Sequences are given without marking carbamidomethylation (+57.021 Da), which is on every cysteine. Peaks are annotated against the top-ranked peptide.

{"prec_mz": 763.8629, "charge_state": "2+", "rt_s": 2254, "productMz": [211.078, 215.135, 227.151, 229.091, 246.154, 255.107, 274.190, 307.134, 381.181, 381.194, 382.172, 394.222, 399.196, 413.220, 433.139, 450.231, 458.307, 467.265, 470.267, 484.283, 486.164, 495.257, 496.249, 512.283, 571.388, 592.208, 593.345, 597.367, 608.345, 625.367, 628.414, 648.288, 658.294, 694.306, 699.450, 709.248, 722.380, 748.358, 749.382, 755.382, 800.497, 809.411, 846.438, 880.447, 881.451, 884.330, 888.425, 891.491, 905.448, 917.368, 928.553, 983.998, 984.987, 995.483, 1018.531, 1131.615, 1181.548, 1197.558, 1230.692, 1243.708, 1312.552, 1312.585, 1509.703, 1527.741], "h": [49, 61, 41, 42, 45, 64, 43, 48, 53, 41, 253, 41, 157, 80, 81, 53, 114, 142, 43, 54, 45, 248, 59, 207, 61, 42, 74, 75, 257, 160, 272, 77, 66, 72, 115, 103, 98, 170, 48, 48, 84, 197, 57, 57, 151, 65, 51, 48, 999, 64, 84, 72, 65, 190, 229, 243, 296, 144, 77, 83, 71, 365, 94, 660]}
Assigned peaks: 1312.59: y12, 1181.55: y11, 809.41: y7, 995.48: y9, 722.38: y6, 648.29: y12-NH3^2, 593.35: y5, 215.14: b2, 880.45: y8, 246.15: y2
Best candidate: TLMGEDASESLFAR (0.99)
Formula: C64H103N17O24S; Cleavages seen: 8 of 13; Source protein: ABC-2 type transport system permease protein (CCNA_00880, A0A0H3C6Q8); Residues: 207-220; Protein's organism: Caulobacter vibrioides; Observed mass: 1525.711 Da; Residues the ladder does not order: T1-L2, G4-E5, S10-F12, A13-R14

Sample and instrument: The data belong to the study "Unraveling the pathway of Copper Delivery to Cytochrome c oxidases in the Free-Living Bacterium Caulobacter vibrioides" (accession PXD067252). Taxon: Caulobacter vibrioides NA1000. Experimental condition: strain: NA1000; material: whole cells. Digestion protease: trypsin. Tandem mass spectra were obtained on timsTOF Pro.